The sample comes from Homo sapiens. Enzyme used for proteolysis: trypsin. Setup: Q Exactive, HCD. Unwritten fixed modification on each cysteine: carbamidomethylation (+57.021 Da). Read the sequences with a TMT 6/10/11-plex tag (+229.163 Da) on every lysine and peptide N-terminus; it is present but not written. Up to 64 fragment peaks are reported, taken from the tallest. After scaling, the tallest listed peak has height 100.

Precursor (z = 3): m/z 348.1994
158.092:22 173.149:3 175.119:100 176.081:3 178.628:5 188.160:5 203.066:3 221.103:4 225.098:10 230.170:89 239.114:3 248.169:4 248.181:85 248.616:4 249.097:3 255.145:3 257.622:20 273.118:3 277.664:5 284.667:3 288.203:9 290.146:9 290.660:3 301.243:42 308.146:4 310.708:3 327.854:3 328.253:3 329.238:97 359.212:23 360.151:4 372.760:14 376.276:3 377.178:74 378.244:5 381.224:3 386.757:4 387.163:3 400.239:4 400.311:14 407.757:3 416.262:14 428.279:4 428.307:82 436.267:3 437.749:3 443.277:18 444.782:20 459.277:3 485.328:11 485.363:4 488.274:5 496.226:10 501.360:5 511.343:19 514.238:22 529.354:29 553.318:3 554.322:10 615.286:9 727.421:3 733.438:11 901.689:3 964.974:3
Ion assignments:
175.119 → y1 +R
290.146 → y2 +D
377.178 → y3 +S
514.238 → y4 +H
257.622 → y4^2
615.286 → y5 +T
308.146 → y5^2
329.238 → b1 +V
428.307 → b2 +V
529.354 → b3 +T
158.092 → y1-17
273.118 → y2-17
360.151 → y3-17
496.226 → y4-18
248.616 → y4-18^2
511.343 → b3-18
301.243 → a1
400.311 → a2
501.360 → a3
203.066 → internal-SD
221.103 → internal-TH-18
225.098 → internal-HS
239.114 → internal-TH
230.170 → tag ion
Likeliest peptide: VVTHSDR (99%)
Molecular formula: C41[13C]4H76N13[15N]O14
Error: -0.6 ppm
Backbone bonds with an ion: 6 of 6
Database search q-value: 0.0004
Taxon: Homo sapiens
Order taken from the database: none